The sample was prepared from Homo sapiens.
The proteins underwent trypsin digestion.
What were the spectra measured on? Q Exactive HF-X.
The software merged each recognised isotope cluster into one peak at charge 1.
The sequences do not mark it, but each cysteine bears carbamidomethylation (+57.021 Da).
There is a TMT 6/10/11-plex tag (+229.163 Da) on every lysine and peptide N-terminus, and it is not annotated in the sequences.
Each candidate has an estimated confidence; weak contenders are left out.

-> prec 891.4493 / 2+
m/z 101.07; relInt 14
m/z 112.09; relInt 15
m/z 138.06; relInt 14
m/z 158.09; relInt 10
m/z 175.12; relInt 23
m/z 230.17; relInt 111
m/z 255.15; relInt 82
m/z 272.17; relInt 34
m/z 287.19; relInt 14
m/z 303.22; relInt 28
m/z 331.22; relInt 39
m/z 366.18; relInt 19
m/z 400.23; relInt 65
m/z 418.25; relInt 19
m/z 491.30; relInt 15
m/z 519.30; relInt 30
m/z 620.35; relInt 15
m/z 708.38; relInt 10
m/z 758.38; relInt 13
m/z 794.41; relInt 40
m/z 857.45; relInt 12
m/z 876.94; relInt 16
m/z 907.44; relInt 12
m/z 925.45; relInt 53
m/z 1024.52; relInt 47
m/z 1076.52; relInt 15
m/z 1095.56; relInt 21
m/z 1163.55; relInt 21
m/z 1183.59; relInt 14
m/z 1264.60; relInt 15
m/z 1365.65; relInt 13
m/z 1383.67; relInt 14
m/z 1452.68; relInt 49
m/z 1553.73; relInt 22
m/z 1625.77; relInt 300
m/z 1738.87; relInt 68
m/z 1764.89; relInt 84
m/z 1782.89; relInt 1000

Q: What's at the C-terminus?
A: That is arginine (R).

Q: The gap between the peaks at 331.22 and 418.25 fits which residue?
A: Taking the difference yields 87.03, in agreement with serine (S), residue mass 87.03.

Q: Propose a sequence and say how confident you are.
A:
1) TSTTSSMVASAEQPR	0.99

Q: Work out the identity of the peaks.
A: 175.12 = y1 | 272.17 = y2 | 400.23 = y3 | 758.38 = y7 | 857.45 = y8 | 331.22 = b1 | 418.25 = b2 | 519.30 = b3 | 620.35 = b4 | 794.41 = b6 | 925.45 = b7 | 1024.52 = b8 | 1095.56 = b9 | 158.09 = y1-NH3 | 255.15 = y2-NH3 | 907.44 = b7-H2O | 303.22 = a1 | 491.30 = a3 | 101.07 = imm Q | 112.09 = imm R-NH3 | 230.17 = whole tag

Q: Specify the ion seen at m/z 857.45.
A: What appears at m/z 857.45 is y8, namely the last 8 residues (VASAEQPR), charge 1+.

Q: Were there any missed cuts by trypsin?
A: Count: 0.

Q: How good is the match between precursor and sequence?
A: The m/z should be 891.4487 in theory, so the error is +0.7 ppm.